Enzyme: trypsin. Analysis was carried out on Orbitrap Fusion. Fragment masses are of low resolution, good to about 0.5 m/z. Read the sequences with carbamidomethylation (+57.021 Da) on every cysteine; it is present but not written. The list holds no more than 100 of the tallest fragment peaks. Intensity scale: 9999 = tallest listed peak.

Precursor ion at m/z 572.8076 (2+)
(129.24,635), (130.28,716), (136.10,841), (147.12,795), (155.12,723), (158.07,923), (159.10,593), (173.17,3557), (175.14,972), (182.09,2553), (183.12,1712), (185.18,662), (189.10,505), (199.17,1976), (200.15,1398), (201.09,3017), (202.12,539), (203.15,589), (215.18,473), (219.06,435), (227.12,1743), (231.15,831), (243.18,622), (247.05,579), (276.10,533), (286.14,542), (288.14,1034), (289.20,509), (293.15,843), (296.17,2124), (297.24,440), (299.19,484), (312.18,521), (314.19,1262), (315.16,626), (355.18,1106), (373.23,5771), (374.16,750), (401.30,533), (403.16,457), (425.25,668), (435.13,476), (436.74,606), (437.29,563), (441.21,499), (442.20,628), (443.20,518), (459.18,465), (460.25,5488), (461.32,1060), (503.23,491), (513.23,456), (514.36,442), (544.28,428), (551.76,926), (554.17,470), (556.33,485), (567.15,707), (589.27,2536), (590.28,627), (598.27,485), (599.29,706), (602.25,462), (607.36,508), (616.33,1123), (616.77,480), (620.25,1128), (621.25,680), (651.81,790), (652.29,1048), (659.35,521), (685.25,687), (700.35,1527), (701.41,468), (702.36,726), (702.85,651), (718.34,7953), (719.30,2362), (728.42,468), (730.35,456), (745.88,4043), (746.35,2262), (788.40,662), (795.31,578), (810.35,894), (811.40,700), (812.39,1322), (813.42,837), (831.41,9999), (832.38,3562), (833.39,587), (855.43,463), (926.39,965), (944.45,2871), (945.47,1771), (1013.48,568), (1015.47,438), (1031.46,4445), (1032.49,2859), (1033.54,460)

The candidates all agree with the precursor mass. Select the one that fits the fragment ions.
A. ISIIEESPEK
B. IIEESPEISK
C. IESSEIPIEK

Best fit: A
The number of matched b and y ions is 13 for A, 3 for B and 7 for C.

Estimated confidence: confident, 99%
Fragment ions: y1 (147.12) | a2 (173.17) | b2 (201.09) | y2 (276.10) | b3-H2O (296.17) | b3 (314.19) | y3-H2O (355.18) | y3 (373.23) | y3 iso1 (374.16) | y4-H2O (442.20) | y4 (460.25) | y4 iso1 (461.32) | b5 (556.33) | y5 (589.27) | y5 iso1 (590.28) | y6-H2O (700.35) | y6-H2O iso1 (701.41) | y6 (718.34) | y6 iso1 (719.30) | y7 (831.41) | y7 iso1 (832.38) | y8 (944.45) | y8 iso1 (945.47) | y9-H2O (1013.48) | y9 (1031.46) | y9 iso1 (1032.49)